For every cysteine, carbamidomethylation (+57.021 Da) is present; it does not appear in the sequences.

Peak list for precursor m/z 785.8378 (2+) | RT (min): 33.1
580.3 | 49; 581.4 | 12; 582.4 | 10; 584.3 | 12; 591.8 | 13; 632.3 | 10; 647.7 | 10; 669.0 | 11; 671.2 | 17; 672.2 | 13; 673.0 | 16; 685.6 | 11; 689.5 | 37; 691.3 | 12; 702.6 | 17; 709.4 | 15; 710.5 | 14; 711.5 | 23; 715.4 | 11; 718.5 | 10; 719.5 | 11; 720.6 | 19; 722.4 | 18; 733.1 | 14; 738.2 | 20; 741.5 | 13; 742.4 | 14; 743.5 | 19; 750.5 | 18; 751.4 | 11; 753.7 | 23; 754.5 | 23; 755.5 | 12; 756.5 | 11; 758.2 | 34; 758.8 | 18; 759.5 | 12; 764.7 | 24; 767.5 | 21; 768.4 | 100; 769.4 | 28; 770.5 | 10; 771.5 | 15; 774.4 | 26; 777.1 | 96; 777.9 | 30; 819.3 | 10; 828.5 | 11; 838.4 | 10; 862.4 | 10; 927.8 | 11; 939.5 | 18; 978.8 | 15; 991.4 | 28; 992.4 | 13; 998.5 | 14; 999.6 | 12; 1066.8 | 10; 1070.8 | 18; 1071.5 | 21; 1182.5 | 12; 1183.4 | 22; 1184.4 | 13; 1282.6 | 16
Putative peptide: CQVDETEEPDVHL 99%
Mods: only the fixed ones
Formula: C64H99N17O27S
Mass error: -0.4 ppm
Explained intensity: 27%
Bond coverage: 6 of 12
Order not fixed by the main ion series: C1-Q2, D4-E5, P9-L13
Identified fragments:
580.3 | 49 y5; 581.4 | 12 y5 13C; 582.4 | 10 unassigned; 584.3 | 12 unassigned; 591.8 | 13 unassigned; 632.3 | 10 b5; 647.7 | 10 unassigned; 669.0 | 11 unassigned; 671.2 | 17 unassigned; 672.2 | 13 unassigned; 673.0 | 16 unassigned; 685.6 | 11 unassigned; 689.5 | 37 unassigned; 691.3 | 12 unassigned; 702.6 | 17 unassigned; 709.4 | 15 y6; 710.5 | 14 unassigned; 711.5 | 23 unassigned; 715.4 | 11 unassigned; 718.5 | 10 unassigned; 719.5 | 11 unassigned; 720.6 | 19 unassigned; 722.4 | 18 unassigned; 733.1 | 14 unassigned; 738.2 | 20 unassigned; 741.5 | 13 unassigned; 742.4 | 14 unassigned; 743.5 | 19 unassigned; 750.5 | 18 unassigned; 751.4 | 11 unassigned; 753.7 | 23 unassigned; 754.5 | 23 unassigned; 755.5 | 12 unassigned; 756.5 | 11 unassigned; 758.2 | 34 unassigned; 758.8 | 18 unassigned; 759.5 | 12 unassigned; 764.7 | 24 unassigned; 767.5 | 21 unassigned; 768.4 | 100 unassigned; 769.4 | 28 unassigned; 770.5 | 10 unassigned; 771.5 | 15 unassigned; 774.4 | 26 unassigned; 777.1 | 96 p-H2O^2; 777.9 | 30 unassigned; 819.3 | 10 unassigned; 828.5 | 11 unassigned; 838.4 | 10 y7; 862.4 | 10 b7; 927.8 | 11 unassigned; 939.5 | 18 y8; 978.8 | 15 unassigned; 991.4 | 28 b8; 992.4 | 13 b8 13C; 998.5 | 14 unassigned; 999.6 | 12 unassigned; 1066.8 | 10 unassigned; 1070.8 | 18 unassigned; 1071.5 | 21 b9-NH3; 1182.5 | 12 unassigned; 1183.4 | 22 y10; 1184.4 | 13 y10 13C; 1282.6 | 16 y11

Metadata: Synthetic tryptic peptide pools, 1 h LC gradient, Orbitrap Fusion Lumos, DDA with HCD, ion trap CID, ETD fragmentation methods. Sample details: run type: standard; material: synthetic tryptic peptide pool. Fragmented using CID. Fragments were measured at unit resolution, so match them within 0.5 m/z. These are synthetic peptides, not a digest.